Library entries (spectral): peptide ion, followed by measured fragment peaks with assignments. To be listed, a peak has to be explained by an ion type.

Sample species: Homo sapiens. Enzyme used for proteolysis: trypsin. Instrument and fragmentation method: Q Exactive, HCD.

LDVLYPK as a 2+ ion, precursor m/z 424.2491
<pre>
'129.103': 177 (y1-H2O+)
'147.114': 59 (y1+)
'201.124': 204 (a2+)
'226.155': 42 (y2-H2O+)
'229.119': 256 (b2+)
'244.166': 585 (y2+)
'328.188': 139 (b3+)
'407.230': 201 (y3+)
'520.315': 168 (y4+)
'602.353': 999 (y5-NH3+)
'619.382': 408 (y5+)
'734.406': 382 (y6+)
</pre>
Probability: 99%

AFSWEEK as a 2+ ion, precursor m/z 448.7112
<pre>
'120.081': 999 (Imm-F)
'129.103': 305 (y1-H2O+)
'130.087': 57 (y1-NH3+)
'147.113': 234 (y1+)
'159.092': 68 (Imm-W)
'191.119': 666 (a2+)
'219.114': 145 (b2+)
'276.156': 62 (y2+)
'405.199': 56 (y3+)
'591.279': 62 (y4+)
'678.312': 850 (y5+)
'825.373': 68 (y6+)
</pre>
Probability: 99%